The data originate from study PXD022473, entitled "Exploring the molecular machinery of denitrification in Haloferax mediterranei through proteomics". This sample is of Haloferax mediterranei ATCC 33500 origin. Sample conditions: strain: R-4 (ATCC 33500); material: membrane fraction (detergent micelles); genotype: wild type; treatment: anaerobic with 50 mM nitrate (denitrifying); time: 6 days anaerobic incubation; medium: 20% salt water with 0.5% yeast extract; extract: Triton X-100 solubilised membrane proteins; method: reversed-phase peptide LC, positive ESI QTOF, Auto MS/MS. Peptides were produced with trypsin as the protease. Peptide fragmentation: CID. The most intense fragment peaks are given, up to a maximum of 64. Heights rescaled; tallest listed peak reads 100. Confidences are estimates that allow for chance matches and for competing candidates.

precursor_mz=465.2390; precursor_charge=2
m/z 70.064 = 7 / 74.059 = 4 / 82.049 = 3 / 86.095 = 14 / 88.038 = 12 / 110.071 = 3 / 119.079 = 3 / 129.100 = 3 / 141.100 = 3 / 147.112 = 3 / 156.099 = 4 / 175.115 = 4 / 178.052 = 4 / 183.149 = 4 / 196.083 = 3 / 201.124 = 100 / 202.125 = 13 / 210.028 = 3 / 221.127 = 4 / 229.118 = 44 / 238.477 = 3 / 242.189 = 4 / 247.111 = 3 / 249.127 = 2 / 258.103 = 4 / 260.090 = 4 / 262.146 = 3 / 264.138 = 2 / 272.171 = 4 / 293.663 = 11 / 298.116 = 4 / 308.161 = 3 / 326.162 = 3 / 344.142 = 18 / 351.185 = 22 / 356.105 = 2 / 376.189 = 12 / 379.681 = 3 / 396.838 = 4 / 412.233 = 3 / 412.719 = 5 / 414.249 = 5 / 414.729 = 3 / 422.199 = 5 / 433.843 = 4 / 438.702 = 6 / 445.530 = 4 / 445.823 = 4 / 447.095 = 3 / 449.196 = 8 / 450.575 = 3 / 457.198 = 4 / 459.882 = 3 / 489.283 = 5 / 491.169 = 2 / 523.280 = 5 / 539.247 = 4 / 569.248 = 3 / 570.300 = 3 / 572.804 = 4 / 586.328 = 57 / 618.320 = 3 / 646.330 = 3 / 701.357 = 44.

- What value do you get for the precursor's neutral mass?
  Multiplying (m/z − 1.00728) by 2 gives a neutral mass of 928.463 Da.

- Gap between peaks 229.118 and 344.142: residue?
  The gap comes to 115.024. The residue that fits is aspartate (D), residue mass 115.027.

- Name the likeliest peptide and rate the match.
  DIDPLNSR, probability 0.95

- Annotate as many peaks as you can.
  imm(P) at 70.064 | imm(L/I) at 86.095 | a1 at 88.038 | a2 at 201.124 | b2 at 229.118 | y2 at 262.146 | y5 2+ at 293.663 | b3 at 344.142 | y6 2+ at 351.185 | y3 at 376.189 | y4 at 489.283 | y5 at 586.328 | y6 at 701.357

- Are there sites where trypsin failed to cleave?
  No missed sites.

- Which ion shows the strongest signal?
  The peak at m/z 201.124 is assigned to a2, which represents the first 2 residues (DI), charge 1+, minus CO.

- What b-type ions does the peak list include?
  b2 and b3.

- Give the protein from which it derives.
  (4Fe-4S)-binding protein (nuoI, I3R388), residues 128 to 135.